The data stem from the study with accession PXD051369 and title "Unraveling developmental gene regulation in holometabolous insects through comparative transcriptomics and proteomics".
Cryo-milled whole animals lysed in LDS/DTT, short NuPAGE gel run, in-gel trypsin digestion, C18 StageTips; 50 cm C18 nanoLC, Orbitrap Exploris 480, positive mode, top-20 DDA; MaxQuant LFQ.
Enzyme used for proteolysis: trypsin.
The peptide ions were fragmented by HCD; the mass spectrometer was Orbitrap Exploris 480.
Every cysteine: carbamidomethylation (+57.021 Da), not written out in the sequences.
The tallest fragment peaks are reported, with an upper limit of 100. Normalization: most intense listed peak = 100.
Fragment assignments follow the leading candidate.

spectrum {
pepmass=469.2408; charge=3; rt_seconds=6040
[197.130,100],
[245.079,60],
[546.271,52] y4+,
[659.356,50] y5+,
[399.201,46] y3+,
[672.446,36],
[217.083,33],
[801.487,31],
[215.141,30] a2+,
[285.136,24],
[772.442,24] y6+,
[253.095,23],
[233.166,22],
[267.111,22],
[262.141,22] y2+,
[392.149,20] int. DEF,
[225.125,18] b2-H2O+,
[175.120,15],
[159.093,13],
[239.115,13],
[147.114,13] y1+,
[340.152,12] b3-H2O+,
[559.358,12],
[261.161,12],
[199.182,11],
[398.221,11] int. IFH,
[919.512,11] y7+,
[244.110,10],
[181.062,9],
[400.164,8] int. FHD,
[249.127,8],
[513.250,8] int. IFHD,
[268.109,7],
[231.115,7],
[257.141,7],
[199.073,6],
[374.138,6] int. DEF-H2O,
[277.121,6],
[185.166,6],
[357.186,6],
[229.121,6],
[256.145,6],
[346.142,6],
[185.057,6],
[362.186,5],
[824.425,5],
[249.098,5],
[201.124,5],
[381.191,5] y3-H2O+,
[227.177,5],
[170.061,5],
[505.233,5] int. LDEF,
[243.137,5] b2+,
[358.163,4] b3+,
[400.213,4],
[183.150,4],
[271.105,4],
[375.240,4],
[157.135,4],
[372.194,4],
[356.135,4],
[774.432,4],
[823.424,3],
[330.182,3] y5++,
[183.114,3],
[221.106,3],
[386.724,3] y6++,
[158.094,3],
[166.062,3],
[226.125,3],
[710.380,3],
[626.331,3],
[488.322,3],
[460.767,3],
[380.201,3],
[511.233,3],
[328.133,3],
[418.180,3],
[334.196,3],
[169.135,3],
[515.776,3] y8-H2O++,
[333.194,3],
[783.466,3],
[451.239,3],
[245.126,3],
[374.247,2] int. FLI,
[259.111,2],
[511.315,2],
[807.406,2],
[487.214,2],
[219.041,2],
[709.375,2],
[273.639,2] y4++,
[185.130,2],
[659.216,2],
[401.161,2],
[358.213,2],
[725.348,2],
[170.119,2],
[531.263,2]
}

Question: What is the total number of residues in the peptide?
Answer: Its length is 11 residues.

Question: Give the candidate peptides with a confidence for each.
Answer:
1. ELDEFLIFHDK: 99%

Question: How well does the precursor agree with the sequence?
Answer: +5.7 ppm, based on a calculated m/z of 469.2381.

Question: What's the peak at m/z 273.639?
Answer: The peak at m/z 273.639 is the ion y4++, which here means the last 4 residues (FHDK), charge 2+.

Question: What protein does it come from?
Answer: Aminopeptidase (101745887, I3VR83), residues 877 to 887; it is shared, with other genes numbering 2.